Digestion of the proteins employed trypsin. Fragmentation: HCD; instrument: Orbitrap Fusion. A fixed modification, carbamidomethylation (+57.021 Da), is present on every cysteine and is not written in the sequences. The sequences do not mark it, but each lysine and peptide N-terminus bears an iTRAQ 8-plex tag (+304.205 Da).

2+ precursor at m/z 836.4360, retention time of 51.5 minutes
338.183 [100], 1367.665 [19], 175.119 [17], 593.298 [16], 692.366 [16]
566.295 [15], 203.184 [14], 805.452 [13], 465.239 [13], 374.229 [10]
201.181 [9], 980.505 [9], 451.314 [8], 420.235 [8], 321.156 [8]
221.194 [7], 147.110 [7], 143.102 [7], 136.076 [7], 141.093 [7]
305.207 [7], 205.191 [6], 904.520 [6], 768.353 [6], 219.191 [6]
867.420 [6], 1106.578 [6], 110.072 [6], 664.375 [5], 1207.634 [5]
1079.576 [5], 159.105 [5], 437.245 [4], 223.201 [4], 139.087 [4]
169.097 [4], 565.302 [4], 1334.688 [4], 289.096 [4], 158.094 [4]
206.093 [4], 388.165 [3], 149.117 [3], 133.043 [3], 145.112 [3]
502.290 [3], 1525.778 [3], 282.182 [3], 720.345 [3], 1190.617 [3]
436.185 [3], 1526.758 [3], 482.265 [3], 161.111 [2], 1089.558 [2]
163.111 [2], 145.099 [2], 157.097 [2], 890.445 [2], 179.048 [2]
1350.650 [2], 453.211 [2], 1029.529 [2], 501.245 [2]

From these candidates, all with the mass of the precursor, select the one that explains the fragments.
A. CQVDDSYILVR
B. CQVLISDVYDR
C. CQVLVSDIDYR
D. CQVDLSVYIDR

Which one? C, CQVLVSDIDYR. Totals of matched b and y ions: 7 for A, 10 for B, 16 for C and 9 for D.

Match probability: 0.99
Marked peaks:
175.119 y1 +R
338.183 y2 +Y
453.211 y3 +D
566.295 y4 +I
768.353 y6 +SD
867.420 y7 +V
980.505 y8 +L
1079.576 y9 +V
1207.634 y10 +Q
465.239 b1 +C
593.298 b2 +Q
692.366 b3 +V
805.452 b4 +L
904.520 b5 +V
1106.578 b7 +SD
1334.688 b9 +ID
158.094 y1-NH3
321.156 y2-NH3
436.185 y3-NH3
1190.617 y10-NH3
1089.558 b7-NH3
437.245 a1
565.302 a2
664.375 a3
133.043 imm C(cam)
136.076 imm Y